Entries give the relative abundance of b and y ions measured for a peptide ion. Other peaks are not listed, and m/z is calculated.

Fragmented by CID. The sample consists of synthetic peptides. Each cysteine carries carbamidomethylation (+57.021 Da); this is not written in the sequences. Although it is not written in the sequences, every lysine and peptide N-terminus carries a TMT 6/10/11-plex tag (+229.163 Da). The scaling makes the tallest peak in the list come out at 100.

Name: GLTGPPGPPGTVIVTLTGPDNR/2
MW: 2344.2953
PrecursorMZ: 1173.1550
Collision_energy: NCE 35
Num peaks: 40
400.276 19 b2
404.189 1 y3
501.242 39 y4
558.345 74 b4
643.359 3 y12++
655.398 25 b5
659.311 33 y6
752.450 3 b6
768.923 14 y15++
772.395 21 y7
797.433 2 y16++
809.472 66 b7
845.960 7 y17++
873.442 61 y8
894.486 100 y18++
906.525 7 b8
922.997 8 y19++
972.511 37 y9
973.521 13 y20++
1003.577 1 b9
1030.063 1 y21++
1060.599 6 b10
1085.595 34 y10
1161.646 7 b11
1184.663 10 y11
1260.715 27 b12
1285.711 8 y12
1342.733 12 y13
1373.799 38 b13
1439.785 26 y14
1472.867 51 b14
1536.838 68 y15
1573.915 20 b15
1593.859 28 y16
1686.999 18 b16
1690.912 42 y17
1787.965 62 y18
1844.986 45 y19
1942.121 2 b19
1946.034 17 y20

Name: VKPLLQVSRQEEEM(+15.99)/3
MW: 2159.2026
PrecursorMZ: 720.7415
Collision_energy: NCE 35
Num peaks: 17
329.239 18 b1
343.752 27 b2++
448.820 45 b4++
505.362 27 b5++
569.392 64 b6++
618.926 27 b7++
662.442 18 b8++
686.497 9 b2
740.492 18 b9++
804.522 9 b10++
869.043 36 b11++
916.493 18 y13++
924.373 18 y7
933.564 73 b12++
998.086 100 b13++
1023.441 9 y8
1151.500 9 y9

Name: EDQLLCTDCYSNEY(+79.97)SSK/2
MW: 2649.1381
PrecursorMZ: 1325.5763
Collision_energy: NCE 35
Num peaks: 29
376.276 3 y1
463.308 3 y2
474.240 42 b2
550.340 9 y3
602.298 26 b3
715.382 33 b4
793.369 12 y4
828.466 41 b5
831.831 2 y11++
922.412 6 y5
968.389 3 y13++
988.497 20 b6
1036.455 14 y6
1088.960 3 y15++
1089.545 13 b7
1123.487 23 y7
1146.474 3 y16++
1204.572 100 b8
1286.550 18 y8
1364.602 8 b9
1446.581 24 y9
1527.666 14 b10
1561.608 14 y10
1614.698 7 b11
1662.656 16 y11
1728.741 7 b12
1822.686 12 y12
1857.783 12 b13
1935.770 11 y13

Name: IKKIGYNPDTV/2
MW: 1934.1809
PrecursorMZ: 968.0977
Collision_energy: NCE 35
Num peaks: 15
614.441 4 b5++
695.973 6 b6++
700.512 2 b2
752.995 31 b7++
796.974 2 y10++
801.521 4 b8++
859.034 100 b9++
909.558 5 b10++
1057.770 3 b3
1170.854 3 b4
1227.876 1 b5
1235.683 2 y9
1390.939 2 b6
1504.982 3 b7
1592.941 1 y10

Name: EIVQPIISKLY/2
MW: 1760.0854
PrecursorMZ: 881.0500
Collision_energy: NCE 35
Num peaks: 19
359.213 30 b1
472.297 37 b2
571.365 42 b3
652.423 6 y3
699.424 76 b4
701.947 3 y10++
733.971 25 b9++
739.455 24 y4
790.513 56 b10++
796.477 4 b5
852.539 14 y5
909.561 10 b6
965.623 5 y6
1022.645 11 b7
1062.676 100 y7
1109.677 4 b8
1190.735 26 y8
1289.803 21 y9
1402.887 10 y10

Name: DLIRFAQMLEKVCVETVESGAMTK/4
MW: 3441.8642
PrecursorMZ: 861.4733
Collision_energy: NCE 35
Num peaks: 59
345.197 5 b1
364.237 1 b4++
376.276 27 y1
458.281 4 b2
473.290 3 b6++
476.752 4 y7++
477.323 44 y2
537.319 3 b7++
571.365 3 b3
602.023 7 b11+++
602.839 8 b8++
608.364 52 y3
635.046 13 b12+++
659.381 5 b9++
679.401 29 y4
688.390 24 b13+++
690.866 4 y11++
721.413 23 b14+++
723.902 9 b10++
727.466 3 b4
736.422 44 y5
764.427 49 b15+++
770.881 3 y12++
798.109 81 b16+++
820.415 3 y13++
823.455 59 y6
831.132 85 b17+++
833.440 7 y18+++
874.535 95 b5
903.157 100 b19+++
906.142 1 y20+++
922.164 73 b20+++
945.572 69 b6
952.497 67 y7
989.523 85 b22+++
995.871 3 y22+++
999.044 4 y14++
1023.206 37 b23+++
1032.081 5 b13++
1033.565 11 y23+++
1051.566 12 y8
1063.566 3 y15++
1073.630 7 b7
1081.615 11 b14++
1120.108 5 y16++
1146.136 23 b15++
1152.613 11 y9
1185.628 3 y17++
1196.660 13 b16++
1204.671 3 b8
1246.194 5 b17++
1281.656 5 y10
1310.716 15 b18++
1317.755 1 b9
1354.232 3 b19++
1380.724 1 y11
1382.743 7 b20++
1418.261 15 b21++
1446.798 1 b10

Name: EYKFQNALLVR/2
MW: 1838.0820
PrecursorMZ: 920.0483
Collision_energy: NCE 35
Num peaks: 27
274.187 1 y2
359.213 9 b1
387.271 3 y3
500.355 4 y4
522.276 4 b2
571.393 6 y5
577.834 5 b5++
634.856 28 b6++
659.414 9 y9++
670.374 83 b7++
685.436 10 y6
726.916 80 b8++
740.945 94 y10++
783.458 100 b9++
813.494 11 y7
832.992 58 b10++
879.534 19 b3
960.562 28 y8
1026.602 8 b4
1154.661 10 b5
1268.704 11 b6
1317.820 12 y9
1339.741 9 b7
1452.825 13 b8
1480.884 18 y10
1565.909 17 b9
1664.978 23 b10

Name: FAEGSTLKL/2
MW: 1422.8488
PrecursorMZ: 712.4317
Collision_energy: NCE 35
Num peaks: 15
377.239 22 b1
448.276 16 b2
488.797 7 y7++
489.360 18 y2
577.318 37 b3
602.444 10 y3
634.340 14 b4
646.884 100 b8++
721.372 5 b5
790.524 8 y5
822.419 10 b6
847.545 45 y6
935.504 12 b7
976.588 20 y7
1047.625 32 y8

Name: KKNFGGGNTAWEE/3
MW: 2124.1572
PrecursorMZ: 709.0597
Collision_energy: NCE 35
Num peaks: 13
463.182 3 y3
529.868 1 b3++
587.428 1 b1
603.402 2 b4++
631.913 2 b5++
635.267 4 y5
660.424 100 b6++
688.935 3 b7++
745.956 7 b8++
796.480 16 b9++
831.998 89 b10++
925.038 52 b11++
989.559 13 b12++